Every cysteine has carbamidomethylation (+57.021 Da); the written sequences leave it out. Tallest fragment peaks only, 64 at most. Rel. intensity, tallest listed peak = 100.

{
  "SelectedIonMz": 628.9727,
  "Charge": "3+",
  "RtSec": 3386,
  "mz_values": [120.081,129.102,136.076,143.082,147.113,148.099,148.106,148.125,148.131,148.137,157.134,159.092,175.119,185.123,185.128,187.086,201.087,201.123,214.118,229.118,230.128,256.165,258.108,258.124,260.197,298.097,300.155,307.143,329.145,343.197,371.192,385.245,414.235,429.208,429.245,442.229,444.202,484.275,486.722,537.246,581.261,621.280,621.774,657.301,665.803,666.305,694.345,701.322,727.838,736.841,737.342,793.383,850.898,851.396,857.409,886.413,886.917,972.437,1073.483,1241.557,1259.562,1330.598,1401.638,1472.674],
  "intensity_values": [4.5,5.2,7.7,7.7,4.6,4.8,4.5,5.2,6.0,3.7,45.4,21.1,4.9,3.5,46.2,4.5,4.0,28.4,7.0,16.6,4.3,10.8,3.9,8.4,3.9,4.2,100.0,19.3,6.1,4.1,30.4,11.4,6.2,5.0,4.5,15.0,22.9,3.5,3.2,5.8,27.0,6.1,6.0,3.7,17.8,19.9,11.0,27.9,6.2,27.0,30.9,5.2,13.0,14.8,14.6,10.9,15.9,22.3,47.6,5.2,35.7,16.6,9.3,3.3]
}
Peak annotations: y1-H2O at 129.102; imm Y at 136.076; internal AA at 143.082; y1 at 147.113; a2 at 157.134; imm W at 159.092; b2 at 185.128; internal DI-CO at 201.123; internal AAA at 214.118; internal DI at 229.118; internal AW-CO at 230.128; internal IAA at 256.165; internal AW at 258.124; internal HC at 298.097; b3 at 300.155; y2 at 307.143; internal ADIA at 371.192; y6 2+ at 429.208; y3 at 444.202; b5 at 484.275; y7 2+ at 486.722; y8 2+ at 537.246; y4 at 581.261; y9-H2O 2+ at 621.280; y9-NH3 2+ at 621.774; y10 2+ at 665.803; y10 2+ iso1 at 666.305; y5 at 694.345; y11 2+ at 701.322; y12-H2O 2+ at 727.838; y12 2+ at 736.841; y12 2+ iso1 at 737.342; y13 2+ at 793.383; y14 2+ at 850.898; y14 2+ iso1 at 851.396; y6 at 857.409; y15 2+ at 886.413; y15 2+ iso1 at 886.917; y7 at 972.437; y8 at 1073.483; y9-H2O at 1241.557; y9 at 1259.562; y10 at 1330.598; y11 at 1401.638; y12 at 1472.674
Proposed peptides:
  LADIAAAWTDYLHHCK (high)
Formula: C85H125N23O24S
Matched intensity: 88%
Backbone bonds with an ion: 15 of 15
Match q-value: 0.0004
Protein match: Ras-like GTPase YcjX (ycjX, P76046)
Residues: 189-204

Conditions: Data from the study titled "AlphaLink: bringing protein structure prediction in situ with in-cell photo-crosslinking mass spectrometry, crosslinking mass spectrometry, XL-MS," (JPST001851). Source species: Escherichia coli. Recorded for this sample: run type: fraction series; strain: K12; material: cells; treatment: photo-leucine labelling and in-cell UV crosslinking; dose: 0.75 mM photo-leucine; time: 22 h growth; medium: M9 minimal medium with 0.2% glucose; extract: membrane fraction, crosslinked peptides enriched by SCX and SEC; fraction: SCX20_SEC10. The peptides result from digestion with trypsin. Spectra were acquired on Orbitrap Fusion Lumos.